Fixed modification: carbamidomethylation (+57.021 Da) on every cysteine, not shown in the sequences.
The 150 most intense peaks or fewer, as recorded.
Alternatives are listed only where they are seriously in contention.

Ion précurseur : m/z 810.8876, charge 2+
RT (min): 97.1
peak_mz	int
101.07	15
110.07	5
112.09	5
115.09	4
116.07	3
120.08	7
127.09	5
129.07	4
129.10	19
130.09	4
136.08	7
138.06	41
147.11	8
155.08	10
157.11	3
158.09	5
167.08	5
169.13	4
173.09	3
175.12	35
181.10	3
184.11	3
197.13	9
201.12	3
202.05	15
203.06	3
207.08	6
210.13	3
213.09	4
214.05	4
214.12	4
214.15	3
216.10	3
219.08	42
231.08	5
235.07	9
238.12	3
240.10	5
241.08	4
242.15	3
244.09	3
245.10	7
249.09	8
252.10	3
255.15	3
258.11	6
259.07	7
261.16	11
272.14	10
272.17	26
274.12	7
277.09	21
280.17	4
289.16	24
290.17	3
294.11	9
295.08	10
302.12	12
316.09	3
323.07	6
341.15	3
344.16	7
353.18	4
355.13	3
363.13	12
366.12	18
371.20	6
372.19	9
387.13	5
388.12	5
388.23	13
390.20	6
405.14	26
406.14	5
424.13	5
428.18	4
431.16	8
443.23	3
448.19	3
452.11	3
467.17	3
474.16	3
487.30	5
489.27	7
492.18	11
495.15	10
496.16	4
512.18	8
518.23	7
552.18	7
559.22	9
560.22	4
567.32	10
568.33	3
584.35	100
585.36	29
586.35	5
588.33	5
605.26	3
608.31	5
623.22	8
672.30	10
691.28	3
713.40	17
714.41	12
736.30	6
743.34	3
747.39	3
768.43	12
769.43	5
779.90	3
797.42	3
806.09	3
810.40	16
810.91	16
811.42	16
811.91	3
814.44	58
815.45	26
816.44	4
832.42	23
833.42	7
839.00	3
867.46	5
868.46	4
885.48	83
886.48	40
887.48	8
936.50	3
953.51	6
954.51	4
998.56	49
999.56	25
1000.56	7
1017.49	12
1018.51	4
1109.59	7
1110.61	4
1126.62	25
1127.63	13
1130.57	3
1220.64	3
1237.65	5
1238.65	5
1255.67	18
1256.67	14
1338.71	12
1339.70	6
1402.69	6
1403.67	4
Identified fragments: 175.12 y1, 289.16 y2, 388.23 y3, 487.30 y4, 584.35 y5, 713.40 y6, 814.44 y7, 885.48 y8, 998.56 y9, 1126.62 y10, 1255.67 y11, 1402.69 y12, 219.08 b2, 366.12 b3, 495.15 b4, 623.22 b5, 736.30 b6, 157.11 y1-H2O, 158.09 y1-NH3, 272.14 y2-NH3, 567.32 y5-NH3, 797.42 y7-NH3, 867.46 y8-H2O, 1109.59 y10-NH3, 1237.65 y11-H2O, 1338.71 y12-CH4SO, 155.08 b2-CH4SO, 302.12 b3-CH4SO, 431.16 b4-CH4SO, 559.22 b5-CH4SO, 672.30 b6-CH4SO, 743.34 b7-CH4SO, 467.17 a4, 169.13 int PV-CO, 173.09 int AT, 197.13 int PV, 214.12 int VN, 214.15 int QL-CO, 240.10 int EQ-H2O, 242.15 int QL, 249.09 int M(ox)E-CO, 258.11 int EQ, 259.07 int M(ox)E-H2O, 277.09 int M(ox)E, 295.08 int M(ox)M(ox), 387.13 int M(ox)EQ-H2O, 405.14 int M(ox)EQ, 518.23 int M(ox)EQL, 552.18 int M(ox)M(ox)EQ, 101.07 immonium Q, 112.09 immonium R-NH3, 290.17 y2 M+1, 406.14 int M(ox)EQ M+1, 496.16 b4 M+1, 560.22 b5-CH4SO M+1, 568.33 y5-NH3 M+1, 585.36 y5 M+1, 714.41 y6 M+1, 815.45 y7 M+1, 886.48 y8 M+1, 887.48 y8 M+2, 999.56 y9 M+1, 1000.56 y9 M+2, 1127.63 y10 M+1, 1238.65 y11-H2O M+1, 1256.67 y11 M+1
Assignment: AM(ox)M(ox)EQLATEPVVNR (almost certain, 99%)
PTMs: oxidation on M2 and oxidation on M3 | Molecular formula: C66H113N19O24S2 | Calculated mass: 1619.7647 Da | Mass error: -2.5 ppm | Share of listed intensity explained: 64% | Cleavages seen: 12 of 13 | Protein: DNA-directed RNA polymerase subunit beta' (rpoC, Q7WRD8) | Residues: 696-709 | Species: Bordetella bronchiseptica
Likely interfering peptide: M(ox)SQELGQPM(ox)VVENK (2+), giving 147.11 y1, 235.07 b2, 261.16 y2, 363.13 b3, 390.20 y3, 489.27 y4, 492.18 b4, 588.33 y5, 605.26 b5, 832.42 y7

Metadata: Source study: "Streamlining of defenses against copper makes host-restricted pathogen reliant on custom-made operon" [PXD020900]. Derived from Bordetella bronchiseptica. Sample conditions: material: cells; medium: Stainer-Scholte medium. Digest: trypsin. Analysis was carried out on Q Exactive.